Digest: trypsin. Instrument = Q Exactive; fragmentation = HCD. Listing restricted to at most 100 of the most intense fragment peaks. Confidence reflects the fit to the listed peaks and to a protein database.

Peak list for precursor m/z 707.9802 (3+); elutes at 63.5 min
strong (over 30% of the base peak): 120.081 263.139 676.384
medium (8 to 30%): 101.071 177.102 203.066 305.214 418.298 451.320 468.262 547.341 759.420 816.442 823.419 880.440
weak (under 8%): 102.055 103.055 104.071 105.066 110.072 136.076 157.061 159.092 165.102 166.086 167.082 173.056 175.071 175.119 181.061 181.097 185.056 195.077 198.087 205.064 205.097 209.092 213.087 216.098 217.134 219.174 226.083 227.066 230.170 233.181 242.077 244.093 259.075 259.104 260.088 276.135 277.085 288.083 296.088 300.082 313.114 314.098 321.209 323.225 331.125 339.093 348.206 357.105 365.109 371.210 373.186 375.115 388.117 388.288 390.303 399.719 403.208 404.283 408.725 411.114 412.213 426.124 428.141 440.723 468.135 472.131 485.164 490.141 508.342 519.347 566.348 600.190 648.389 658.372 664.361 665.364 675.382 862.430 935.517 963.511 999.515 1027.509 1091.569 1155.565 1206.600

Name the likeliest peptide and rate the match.
[TMTpro]-LEEM[Oxidation]GFQDSDGDSQPF
Chance of being right: 0.99

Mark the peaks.
m/z 101.071: Q immonium
m/z 102.055: E immonium
m/z 120.081: F immonium
m/z 166.086: y1
m/z 173.056: int(DG)
m/z 175.071: int(DS-CO)
m/z 177.102: int(GF-CO)
m/z 185.056: int(DS-H2O)
m/z 198.087: int(SQ-H2O)
m/z 203.066: int(DS)
m/z 205.064: int(M[Oxidation]G)
m/z 205.097: int(GF)
m/z 216.098: int(SQ)
m/z 242.077: int(SDG-H2O)
m/z 244.093: int(QD)
m/z 259.075: int(EM[Oxidation]-H2O)
m/z 260.088: int(SDG)
m/z 263.139: y2
m/z 276.135: int(FQ)
m/z 277.085: int(EM[Oxidation])
m/z 288.083: int(DGD)
m/z 305.214: cleaved tag
m/z 313.114: int(QDS-H2O)
m/z 331.125: int(QDS)
m/z 373.186: y3-H2O
m/z 375.115: int(DSDG)
m/z 390.303: a1
m/z 418.298: b1
m/z 519.347: a2
m/z 547.341: b2
m/z 648.389: a3
m/z 658.372: b3-H2O
m/z 676.384: b3
m/z 759.420: b4-CH4SO
m/z 816.442: b5-CH4SO
m/z 823.419: b4
m/z 862.430: b5-H2O
m/z 880.440: b5
m/z 963.511: b6-CH4SO
m/z 999.515: a6
m/z 1027.509: b6
m/z 1091.569: b7-CH4SO
m/z 1155.565: b7
m/z 1206.600: b8-CH4SO

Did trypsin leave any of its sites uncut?
None were missed.